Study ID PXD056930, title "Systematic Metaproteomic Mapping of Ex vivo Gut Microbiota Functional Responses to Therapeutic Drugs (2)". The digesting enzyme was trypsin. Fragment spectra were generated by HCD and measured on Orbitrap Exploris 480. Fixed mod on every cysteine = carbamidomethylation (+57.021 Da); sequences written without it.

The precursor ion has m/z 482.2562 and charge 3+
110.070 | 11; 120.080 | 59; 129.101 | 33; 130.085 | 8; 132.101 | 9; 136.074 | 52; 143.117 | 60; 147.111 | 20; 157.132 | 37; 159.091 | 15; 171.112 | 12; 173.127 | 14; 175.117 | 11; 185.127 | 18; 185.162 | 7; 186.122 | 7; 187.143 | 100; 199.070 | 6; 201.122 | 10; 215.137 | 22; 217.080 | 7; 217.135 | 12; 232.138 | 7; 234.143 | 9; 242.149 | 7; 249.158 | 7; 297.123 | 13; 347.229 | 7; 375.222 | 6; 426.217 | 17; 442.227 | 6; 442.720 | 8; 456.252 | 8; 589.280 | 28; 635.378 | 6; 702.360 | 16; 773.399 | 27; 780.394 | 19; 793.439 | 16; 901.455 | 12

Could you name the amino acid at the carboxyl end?
It is arginine (R).

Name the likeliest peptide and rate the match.
TLESLQALYGHGR (0.99)

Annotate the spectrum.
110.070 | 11 imm(H); 120.080 | 59 ?; 129.101 | 33 ?; 130.085 | 8 ?; 132.101 | 9 ?; 136.074 | 52 imm(Y); 143.117 | 60 ?; 147.111 | 20 ?; 157.132 | 37 internal-AL-28; 159.091 | 15 ?; 171.112 | 12 ?; 173.127 | 14 internal-SL-28; 175.117 | 11 y1; 185.127 | 18 internal-AL; 185.162 | 7 ?; 186.122 | 7 ?; 187.143 | 100 a2; 199.070 | 6 internal-ES-18; 201.122 | 10 internal-SL; 215.137 | 22 b2; 217.080 | 7 internal-ES; 217.135 | 12 ?; 232.138 | 7 y2; 234.143 | 9 ?; 242.149 | 7 internal-LQ; 249.158 | 7 ?; 297.123 | 13 ?; 347.229 | 7 ?; 375.222 | 6 ?; 426.217 | 17 y4; 442.227 | 6 ?; 442.720 | 8 y8-17(2+); 456.252 | 8 ?; 589.280 | 28 y5; 635.378 | 6 ?; 702.360 | 16 y6; 773.399 | 27 y7; 780.394 | 19 ?; 793.439 | 16 ?; 901.455 | 12 y8

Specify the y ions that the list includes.
y1, y2, y4, y5, y6, y7 and y8.